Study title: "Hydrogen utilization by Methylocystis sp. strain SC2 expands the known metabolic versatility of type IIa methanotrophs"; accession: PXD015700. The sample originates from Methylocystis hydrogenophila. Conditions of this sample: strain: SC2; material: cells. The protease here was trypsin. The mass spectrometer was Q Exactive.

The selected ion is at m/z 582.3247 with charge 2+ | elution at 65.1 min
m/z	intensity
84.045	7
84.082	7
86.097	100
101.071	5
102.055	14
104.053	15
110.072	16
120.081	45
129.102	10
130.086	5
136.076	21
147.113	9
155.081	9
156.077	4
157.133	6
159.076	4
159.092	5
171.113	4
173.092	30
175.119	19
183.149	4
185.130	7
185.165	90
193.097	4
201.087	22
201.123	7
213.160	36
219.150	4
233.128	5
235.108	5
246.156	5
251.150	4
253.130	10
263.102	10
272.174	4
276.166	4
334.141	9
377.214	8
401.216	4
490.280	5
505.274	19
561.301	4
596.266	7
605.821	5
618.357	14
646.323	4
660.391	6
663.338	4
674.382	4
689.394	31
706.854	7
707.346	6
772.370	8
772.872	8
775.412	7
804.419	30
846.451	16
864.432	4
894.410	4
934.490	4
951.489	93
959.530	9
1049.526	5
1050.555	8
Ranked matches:
1. LVFDAIQTTR (prob. 0.99)
Mods: none
Error: +0.2 ppm
Share of listed intensity explained: 61%
Bond coverage: 9 of 9
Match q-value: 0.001
Protein match: ATP-binding protein (EHO51_19395, A0A3G8MAR5)
Protein positions: 172-181
Residues the ladder does not order: none
Matched peaks:
imm(Q-NH3): 84.05
imm(L/I): 86.10
imm(Q): 101.07
imm(F): 120.08
int AI-CO: 157.13
y1: 175.12
int AI: 185.13
a2: 185.17
b2: 213.16
int FD-CO: 235.11
int FD: 263.10
y2: 276.17
int FDA: 334.14
y3: 377.21
y4: 505.27
y5: 618.36
y6: 689.39
y7: 804.42
y8: 951.49
y9: 1050.56